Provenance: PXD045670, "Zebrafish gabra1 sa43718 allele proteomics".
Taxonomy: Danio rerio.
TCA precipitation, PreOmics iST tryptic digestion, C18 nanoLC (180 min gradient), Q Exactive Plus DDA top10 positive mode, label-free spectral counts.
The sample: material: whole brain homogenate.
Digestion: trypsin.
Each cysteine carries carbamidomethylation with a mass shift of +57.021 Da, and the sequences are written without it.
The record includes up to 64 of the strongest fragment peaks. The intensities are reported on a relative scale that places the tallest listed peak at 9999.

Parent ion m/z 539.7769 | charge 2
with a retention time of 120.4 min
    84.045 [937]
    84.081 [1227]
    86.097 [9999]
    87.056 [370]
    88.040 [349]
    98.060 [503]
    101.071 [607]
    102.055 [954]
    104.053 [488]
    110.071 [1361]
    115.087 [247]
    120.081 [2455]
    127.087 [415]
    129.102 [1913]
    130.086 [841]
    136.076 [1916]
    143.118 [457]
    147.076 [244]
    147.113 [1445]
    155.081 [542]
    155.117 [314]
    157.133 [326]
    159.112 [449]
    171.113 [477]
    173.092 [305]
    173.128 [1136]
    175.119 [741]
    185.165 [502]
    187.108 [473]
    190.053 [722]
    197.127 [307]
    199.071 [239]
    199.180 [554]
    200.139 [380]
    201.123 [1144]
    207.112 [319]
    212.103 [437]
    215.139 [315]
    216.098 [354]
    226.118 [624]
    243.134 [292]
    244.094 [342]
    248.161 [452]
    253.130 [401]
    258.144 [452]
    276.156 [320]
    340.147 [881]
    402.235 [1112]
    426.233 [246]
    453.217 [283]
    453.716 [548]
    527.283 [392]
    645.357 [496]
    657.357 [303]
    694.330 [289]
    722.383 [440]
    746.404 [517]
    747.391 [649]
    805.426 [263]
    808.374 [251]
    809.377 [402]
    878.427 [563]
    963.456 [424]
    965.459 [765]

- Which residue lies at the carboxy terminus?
  Lysine [K].

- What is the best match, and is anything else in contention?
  {"ISMTQELEK": "confident"}

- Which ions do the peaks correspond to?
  {"86.097": "imm(L/I)", "129.102": "y1-H2O", "147.113": "y1", "84.081": "imm(K-NH3)", "201.123": "b2", "173.128": "a2", "102.055": "imm(E)", "84.045": "imm(E-H2O)", "130.086": "y1-NH3", "965.459": "y8", "747.391": "y6", "101.071": "imm(Q)", "878.427": "y7", "104.053": "imm(M)", "258.144": "y2-H2O", "276.156": "y2"}

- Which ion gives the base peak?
  The peak at m/z 86.097 is the ion imm(L/I), which here means the immonium ion of leucine or isoleucine.

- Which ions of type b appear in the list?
  b2.

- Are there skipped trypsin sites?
  It has none.